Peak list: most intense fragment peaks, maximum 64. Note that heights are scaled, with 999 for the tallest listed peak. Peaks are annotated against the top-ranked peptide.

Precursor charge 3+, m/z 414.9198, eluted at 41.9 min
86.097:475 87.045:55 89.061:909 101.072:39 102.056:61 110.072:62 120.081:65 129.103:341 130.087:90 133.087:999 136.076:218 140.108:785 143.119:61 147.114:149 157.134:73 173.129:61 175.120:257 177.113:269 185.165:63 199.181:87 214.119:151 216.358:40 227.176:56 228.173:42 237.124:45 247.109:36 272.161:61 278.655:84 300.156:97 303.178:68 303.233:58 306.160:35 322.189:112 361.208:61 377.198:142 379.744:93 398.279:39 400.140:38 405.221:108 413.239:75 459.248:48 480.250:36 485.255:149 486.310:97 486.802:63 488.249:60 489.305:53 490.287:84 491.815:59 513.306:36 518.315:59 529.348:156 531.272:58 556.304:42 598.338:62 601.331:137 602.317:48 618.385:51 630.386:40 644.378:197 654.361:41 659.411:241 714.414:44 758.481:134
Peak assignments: y1 +K at 147.114; y3 +VD at 361.208; y4 +K at 489.305; y6 +GI at 659.411; y7 +V at 758.481; y7(2+) at 379.744; b2 +SK[Propionyl] at 272.161; y1-H2O at 129.103; y1-NH3 at 130.087; imm L/I at 86.097
Sequence: SK[Propionyl]GGVVGIKVDK
Chance of being right: 75%
Neutral mass: 1241.738 Da

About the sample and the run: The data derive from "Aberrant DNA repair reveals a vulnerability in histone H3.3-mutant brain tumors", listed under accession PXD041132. Sample organism: Homo sapiens. Experimental condition: strain: U2OS; material: cells (histone gel bands from total extract). Peptides were generated by digestion with trypsin. MS2 spectra: HCD, acquired on Q Exactive HF.